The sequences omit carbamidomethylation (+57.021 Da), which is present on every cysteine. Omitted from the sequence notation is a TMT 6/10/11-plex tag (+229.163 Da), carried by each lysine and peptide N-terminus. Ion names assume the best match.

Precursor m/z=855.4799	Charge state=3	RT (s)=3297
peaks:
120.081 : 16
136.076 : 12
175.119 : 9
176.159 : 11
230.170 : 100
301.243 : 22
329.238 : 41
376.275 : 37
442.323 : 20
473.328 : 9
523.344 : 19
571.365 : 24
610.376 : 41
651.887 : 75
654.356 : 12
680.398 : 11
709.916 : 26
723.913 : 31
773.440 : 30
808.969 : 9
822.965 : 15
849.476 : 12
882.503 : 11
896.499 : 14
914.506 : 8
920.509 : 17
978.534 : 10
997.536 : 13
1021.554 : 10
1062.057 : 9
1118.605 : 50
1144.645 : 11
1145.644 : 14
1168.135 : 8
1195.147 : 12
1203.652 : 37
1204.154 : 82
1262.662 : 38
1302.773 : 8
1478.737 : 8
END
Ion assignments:
  376.28 y1
  523.34 y2
  610.38 y3
  773.44 y4
  920.51 y5
  1021.55 y6
  1118.61 y7
  1262.66 y9
  1478.74 y11
  997.54 y14++
  1062.06 y15++
  329.24 b1
  442.32 b2
  571.37 b3
  1302.77 b8
  651.89 b8++
  680.40 b9++
  723.91 b10++
  822.97 b12++
  896.50 b13++
  301.24 a1
  849.48 p-H2O+++
  120.08 F immonium
  136.08 Y immonium
  230.17 whole tag
Suggested sequence: VIEGTKTDGSPTFYSFK
How sure: 99%
Modifications: only the fixed ones
Calculated mass: 2563.4142 Da
Bond coverage: 13 of 16
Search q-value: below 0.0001
Source protein: Kininogen-1 (Kng1, O08677)
Measured neutral mass: 2563.418 Da
Order taken from the database: G4-K6, T7-D8

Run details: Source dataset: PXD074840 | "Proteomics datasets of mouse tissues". The sample was obtained from Mus musculus. Sample details: strain: C57BL/6N; sex: male and female mixed in TMT set. Proteins were proteolysed with trypsin. The fragmentation method was HCD, and the measurements were made on Orbitrap Exploris 240.